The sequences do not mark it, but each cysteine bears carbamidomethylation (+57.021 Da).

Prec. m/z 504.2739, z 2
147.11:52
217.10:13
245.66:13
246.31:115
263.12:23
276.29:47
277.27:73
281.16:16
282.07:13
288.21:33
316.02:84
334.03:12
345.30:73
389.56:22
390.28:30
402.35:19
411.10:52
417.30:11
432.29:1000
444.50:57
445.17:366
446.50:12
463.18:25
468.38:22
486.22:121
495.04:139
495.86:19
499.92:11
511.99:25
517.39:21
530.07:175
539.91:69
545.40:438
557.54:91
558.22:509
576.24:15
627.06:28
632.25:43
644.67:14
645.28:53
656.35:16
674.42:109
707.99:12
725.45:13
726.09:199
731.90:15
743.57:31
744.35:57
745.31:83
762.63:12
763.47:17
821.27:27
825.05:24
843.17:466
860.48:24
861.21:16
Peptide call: EGFEISVVK
Confidence: almost certain
Mods: none
Chemical formula: C46H74N10O15
Mass error: -0.3 ppm
Matched intensity: 60%
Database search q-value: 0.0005
Precursor neutral mass: 1006.533 Da
Order not shown by the fragments: E1-F3
Labelled peaks:
147.11:52 (y1)
217.10:13 (unknown)
245.66:13 (unknown)
246.31:115 (y2)
263.12:23 (unknown)
276.29:47 (unknown)
277.27:73 (unknown)
281.16:16 (unknown)
282.07:13 (unknown)
288.21:33 (unknown)
316.02:84 (b3-H2O)
334.03:12 (unknown)
345.30:73 (y3)
389.56:22 (unknown)
390.28:30 (unknown)
402.35:19 (unknown)
411.10:52 (unknown)
417.30:11 (unknown)
432.29:1000 (y4)
444.50:57 (unknown)
445.17:366 (b4-H2O)
446.50:12 (unknown)
463.18:25 (b4)
468.38:22 (unknown)
486.22:121 (unknown)
495.04:139 (p-H2O 2+)
495.86:19 (unknown)
499.92:11 (unknown)
511.99:25 (unknown)
517.39:21 (unknown)
530.07:175 (unknown)
539.91:69 (unknown)
545.40:438 (y5)
557.54:91 (unknown)
558.22:509 (b5-H2O)
576.24:15 (b5)
627.06:28 (unknown)
632.25:43 (unknown)
644.67:14 (unknown)
645.28:53 (b6-H2O)
656.35:16 (unknown)
674.42:109 (y6)
707.99:12 (unknown)
725.45:13 (unknown)
726.09:199 (unknown)
731.90:15 (unknown)
743.57:31 (unknown)
744.35:57 (b7-H2O)
745.31:83 (unknown)
762.63:12 (unknown)
763.47:17 (unknown)
821.27:27 (unknown)
825.05:24 (unknown)
843.17:466 (unknown)
860.48:24 (y8-H2O)
861.21:16 (unknown)

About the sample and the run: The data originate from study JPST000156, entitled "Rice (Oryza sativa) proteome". The sample derives from Oryza sativa. The digesting enzyme was trypsin. The mass spectrometer used for acquisition was LTQ Orbitrap. MS2 resolution: low (0.5 m/z tolerance).